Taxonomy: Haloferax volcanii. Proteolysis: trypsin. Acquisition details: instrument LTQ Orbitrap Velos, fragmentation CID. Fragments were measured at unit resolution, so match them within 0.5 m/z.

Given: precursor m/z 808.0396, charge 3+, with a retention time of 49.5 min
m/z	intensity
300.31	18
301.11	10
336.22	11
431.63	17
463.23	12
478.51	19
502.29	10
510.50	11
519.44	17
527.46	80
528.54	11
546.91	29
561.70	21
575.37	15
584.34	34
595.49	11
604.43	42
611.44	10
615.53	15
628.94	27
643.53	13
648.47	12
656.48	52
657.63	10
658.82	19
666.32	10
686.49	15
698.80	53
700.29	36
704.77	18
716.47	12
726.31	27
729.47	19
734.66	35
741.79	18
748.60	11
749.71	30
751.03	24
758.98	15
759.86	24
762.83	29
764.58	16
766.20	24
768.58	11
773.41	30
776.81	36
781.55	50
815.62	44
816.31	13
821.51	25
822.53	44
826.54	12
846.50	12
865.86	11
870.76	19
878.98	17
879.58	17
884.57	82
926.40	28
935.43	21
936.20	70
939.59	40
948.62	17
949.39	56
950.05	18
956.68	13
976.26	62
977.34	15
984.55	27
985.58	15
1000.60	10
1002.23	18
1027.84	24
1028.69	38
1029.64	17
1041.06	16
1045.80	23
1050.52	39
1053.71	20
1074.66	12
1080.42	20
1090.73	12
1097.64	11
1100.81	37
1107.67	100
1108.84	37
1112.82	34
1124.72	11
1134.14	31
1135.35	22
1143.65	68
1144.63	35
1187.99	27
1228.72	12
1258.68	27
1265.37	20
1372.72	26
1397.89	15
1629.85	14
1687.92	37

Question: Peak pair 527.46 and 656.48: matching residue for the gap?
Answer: The gap equals 129.02 and corresponds to glutamate (E), which has a residue mass of 129.04.

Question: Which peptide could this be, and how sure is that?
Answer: HADEAAADRDDLDAYHEPLAAR
Est. probability: 0.99

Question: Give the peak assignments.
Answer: 300.31 [y3-NH3]; 510.50 [y5-NH3]; 527.46 [y5]; 528.54 [y5 isotope]; 575.37 [b11-H2O^2]; 584.34 [b11^2]; 595.49 [b6]; 648.47 [b7-H2O]; 656.48 [y6]; 657.63 [y6 isotope]; 666.32 [b7]; 781.55 [b8]; 815.62 [b15^2]; 821.51 [y14^2]; 878.98 [y15^2]; 939.59 [b17-H2O^2 or y8-NH3]; 948.62 [b17^2]; 950.05 [y17^2]; 956.68 [y8]; 1053.71 [b19^2]; 1107.67 [y20^2]; 1124.72 [b21^2 or y10-H2O]; 1629.85 [b15]

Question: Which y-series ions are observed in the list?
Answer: y5, y6, y8, y14, y15, y17 and y20.